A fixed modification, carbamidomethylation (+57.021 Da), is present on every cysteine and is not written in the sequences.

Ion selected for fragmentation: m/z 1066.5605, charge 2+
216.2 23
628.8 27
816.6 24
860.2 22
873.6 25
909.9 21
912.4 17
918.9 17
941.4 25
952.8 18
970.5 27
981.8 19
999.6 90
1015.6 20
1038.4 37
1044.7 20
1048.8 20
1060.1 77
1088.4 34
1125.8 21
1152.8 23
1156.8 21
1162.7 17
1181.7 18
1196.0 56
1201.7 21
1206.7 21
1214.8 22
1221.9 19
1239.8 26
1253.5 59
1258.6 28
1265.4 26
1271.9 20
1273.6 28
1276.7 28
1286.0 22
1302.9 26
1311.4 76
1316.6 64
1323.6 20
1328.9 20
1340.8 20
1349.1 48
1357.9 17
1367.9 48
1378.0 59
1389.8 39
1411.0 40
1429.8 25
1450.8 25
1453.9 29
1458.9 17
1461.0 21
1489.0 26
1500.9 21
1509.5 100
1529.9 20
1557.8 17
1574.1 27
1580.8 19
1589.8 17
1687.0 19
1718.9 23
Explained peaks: y13 at 1316.6; y14 at 1429.8; y15 at 1557.8; y16 at 1687.0; b7 at 816.6; b8 at 873.6; b12 at 1276.7; b13 at 1389.8; b15 at 1589.8; b16 at 1718.9; b16++ at 860.2; b18++ at 952.8; b9-H2O at 912.4; b10-H2O at 999.6; b12-H2O at 1258.6; b14-H2O at 1458.9
Proposed sequence: CTLAEKLGGSCVISLEGKPL
Certainty: confident
Modifications: only the fixed ones
Formula: C91H158N24O30S2
Calculated mass: 2131.1017 Da
Organism: Pogona vitticeps
Precursor neutral mass: 2131.106 Da

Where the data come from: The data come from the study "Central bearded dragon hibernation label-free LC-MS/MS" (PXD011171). Biological source: Pogona vitticeps. Digestion: trypsin. Acquisition was done on Orbitrap Fusion Lumos. Low-resolution MS/MS; allow 0.5 m/z on fragment masses.